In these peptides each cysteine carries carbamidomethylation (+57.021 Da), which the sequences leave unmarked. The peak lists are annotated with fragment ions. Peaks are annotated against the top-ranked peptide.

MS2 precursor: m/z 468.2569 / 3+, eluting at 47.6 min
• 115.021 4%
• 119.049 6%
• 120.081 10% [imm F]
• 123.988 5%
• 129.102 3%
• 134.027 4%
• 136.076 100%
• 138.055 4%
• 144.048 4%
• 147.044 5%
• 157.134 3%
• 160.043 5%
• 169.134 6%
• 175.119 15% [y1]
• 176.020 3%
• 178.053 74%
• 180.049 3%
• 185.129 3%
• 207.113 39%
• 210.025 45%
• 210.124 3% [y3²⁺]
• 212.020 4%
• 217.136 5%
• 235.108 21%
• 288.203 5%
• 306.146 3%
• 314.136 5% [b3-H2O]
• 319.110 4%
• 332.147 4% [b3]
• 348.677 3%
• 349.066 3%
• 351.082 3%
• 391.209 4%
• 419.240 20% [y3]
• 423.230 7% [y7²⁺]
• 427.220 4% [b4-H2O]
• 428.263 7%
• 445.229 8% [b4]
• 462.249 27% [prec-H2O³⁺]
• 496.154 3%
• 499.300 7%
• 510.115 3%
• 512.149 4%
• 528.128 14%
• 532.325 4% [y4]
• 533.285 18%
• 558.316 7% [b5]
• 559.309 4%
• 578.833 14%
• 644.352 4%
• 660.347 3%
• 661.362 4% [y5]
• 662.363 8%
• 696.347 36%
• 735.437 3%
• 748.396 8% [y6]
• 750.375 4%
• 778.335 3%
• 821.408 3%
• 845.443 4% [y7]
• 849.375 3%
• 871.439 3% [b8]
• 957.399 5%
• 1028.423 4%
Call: GHHLLPSEIPFR
Posterior probability: 99%
Next best: none in contention
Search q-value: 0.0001; Protein: S-methyl-5'-thioadenosine phosphorylase (mtnP, P0DJF9); Protein positions: 90-101; Protein's organism: Synechocystis sp.

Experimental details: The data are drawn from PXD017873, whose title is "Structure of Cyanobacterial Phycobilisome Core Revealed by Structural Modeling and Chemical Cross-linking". Species sampled: Synechocystis sp. PCC 6803 substr. GT-S. Sample conditions: treatment: BS3 chemical cross-linking. Cleaved with trypsin. For these measurements the instrument was Q Exactive HF.